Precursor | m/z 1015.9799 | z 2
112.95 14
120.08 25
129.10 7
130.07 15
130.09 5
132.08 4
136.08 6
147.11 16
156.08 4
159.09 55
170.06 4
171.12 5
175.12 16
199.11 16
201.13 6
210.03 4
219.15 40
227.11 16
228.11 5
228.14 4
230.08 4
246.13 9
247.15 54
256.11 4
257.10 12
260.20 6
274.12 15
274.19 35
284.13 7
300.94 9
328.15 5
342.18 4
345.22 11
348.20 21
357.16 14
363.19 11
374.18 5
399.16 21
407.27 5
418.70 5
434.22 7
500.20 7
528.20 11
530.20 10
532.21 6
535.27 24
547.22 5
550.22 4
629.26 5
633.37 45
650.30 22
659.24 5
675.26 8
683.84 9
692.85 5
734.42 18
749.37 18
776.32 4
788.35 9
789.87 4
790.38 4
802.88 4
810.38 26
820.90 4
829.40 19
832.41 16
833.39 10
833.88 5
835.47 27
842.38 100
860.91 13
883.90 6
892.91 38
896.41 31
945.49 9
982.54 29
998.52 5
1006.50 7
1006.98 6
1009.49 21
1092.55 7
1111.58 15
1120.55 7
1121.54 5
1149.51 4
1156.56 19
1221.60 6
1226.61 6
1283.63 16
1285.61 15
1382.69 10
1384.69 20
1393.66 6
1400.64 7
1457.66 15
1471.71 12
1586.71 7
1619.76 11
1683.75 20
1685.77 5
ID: FVTPEGDEFIM[+15.9949]VDTAGMR
P(correct): 0.99
Modified residues: oxidation on M11
Elemental formula: C88H135N21O30S2
Monoisotopic mass: 2029.9125 Da
Error: +16.1 ppm
Cleavages seen: 15 of 17
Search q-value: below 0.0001
Neutral mass: 2029.945 Da
Order not fixed by the main ion series: F1-V2, G16-M17
Interpreted peaks:
175.12 y1
363.19 y3
434.22 y4
535.27 y5
650.30 y6
749.37 y7
896.41 y8
1009.49 y9
1156.56 y10
1285.61 y11
1400.64 y12
1457.66 y13
1586.71 y14
1683.75 y15
842.38 y15++
892.91 y16++
247.15 b2
348.20 b3
832.41 y8-CH4SO
945.49 y9-CH4SO
1393.66 y13-CH4SO
1619.76 y15-CH4SO
810.38 y15-CH4SO++
860.91 y16-CH4SO++
883.90 y16-H2O++
219.15 a2
1006.98 precursor-H2O++
284.13 PEG internal
328.15 TPE internal
399.16 PEGD internal
528.20 PEGDE internal
120.08 immonium F

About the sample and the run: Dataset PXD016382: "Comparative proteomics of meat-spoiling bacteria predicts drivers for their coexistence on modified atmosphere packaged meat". Conditions of this sample: material: bacterial cells; medium: meat simulation medium; time: exponential growth phase. The proteins underwent trypsin digestion. Instrument and fragmentation method: Q Exactive HF-X, HCD.